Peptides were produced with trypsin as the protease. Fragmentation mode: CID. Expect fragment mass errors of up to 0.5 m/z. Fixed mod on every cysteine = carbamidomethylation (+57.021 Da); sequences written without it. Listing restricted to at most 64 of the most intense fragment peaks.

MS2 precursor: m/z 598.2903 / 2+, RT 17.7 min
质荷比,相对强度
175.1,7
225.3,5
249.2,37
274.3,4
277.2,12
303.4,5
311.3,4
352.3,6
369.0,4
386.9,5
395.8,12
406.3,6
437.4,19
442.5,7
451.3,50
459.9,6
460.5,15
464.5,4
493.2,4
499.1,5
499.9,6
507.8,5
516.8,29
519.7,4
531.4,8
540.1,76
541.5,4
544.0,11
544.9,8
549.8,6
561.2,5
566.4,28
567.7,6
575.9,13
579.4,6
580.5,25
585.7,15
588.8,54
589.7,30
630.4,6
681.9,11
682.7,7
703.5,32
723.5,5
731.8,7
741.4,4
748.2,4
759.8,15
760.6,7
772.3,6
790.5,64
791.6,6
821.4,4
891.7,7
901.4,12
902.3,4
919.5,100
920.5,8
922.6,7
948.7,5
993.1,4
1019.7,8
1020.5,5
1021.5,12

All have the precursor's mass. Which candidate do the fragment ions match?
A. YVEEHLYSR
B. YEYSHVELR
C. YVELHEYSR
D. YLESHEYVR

D
b and y ion matches: 3 for A, 3 for B, 4 for C and 17 for D.

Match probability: 99%
Peak identities: y1 (175.1); a2 (249.2); y2 (274.3); b2 (277.2); y5²⁺ (352.3); y6²⁺ (395.8); b3 (406.3); y3 (437.4); y7-H2O²⁺ (451.3); y7²⁺ (460.5); y8²⁺ (516.8); y4 (566.4); parent-H2O²⁺ (588.8); b5 (630.4); y5 (703.5); b6-H2O (741.4); y6 (790.5); y6 13C (791.6); y7 (919.5); y7 13C (920.5); b7 (922.6); b8 (1021.5)